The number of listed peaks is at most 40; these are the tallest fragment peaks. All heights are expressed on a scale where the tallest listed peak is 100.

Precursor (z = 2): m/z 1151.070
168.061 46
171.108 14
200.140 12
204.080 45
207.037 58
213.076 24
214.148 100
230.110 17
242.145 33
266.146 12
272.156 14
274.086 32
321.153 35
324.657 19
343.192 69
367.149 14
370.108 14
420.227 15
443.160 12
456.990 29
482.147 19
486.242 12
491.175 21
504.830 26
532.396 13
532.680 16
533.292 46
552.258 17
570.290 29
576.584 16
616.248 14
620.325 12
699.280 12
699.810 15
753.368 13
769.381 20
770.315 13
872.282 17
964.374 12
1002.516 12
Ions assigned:
321.153,y2
420.227,y3
533.292,y4
620.325,y5
242.145,b3
343.192,b4
769.381,b8-H2O
214.148,a3
272.156,internal-AVT
Peptide: AAVTLDESGGGLQTPGGGLSLVC[+71.0371]K
Confidence in the match: 0.30
Measured neutral mass: 2300.125 Da

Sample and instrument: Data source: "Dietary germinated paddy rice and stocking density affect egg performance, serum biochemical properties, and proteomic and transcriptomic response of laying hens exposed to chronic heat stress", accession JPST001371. The material is from Gallus gallus. Sample details: strain: Hy-line Brown; material: serum; heat stress: chronic cyclic 27-35 °C; method: nanoLC-MS/MS Q-TOF positive mode. The proteins underwent trypsin digestion.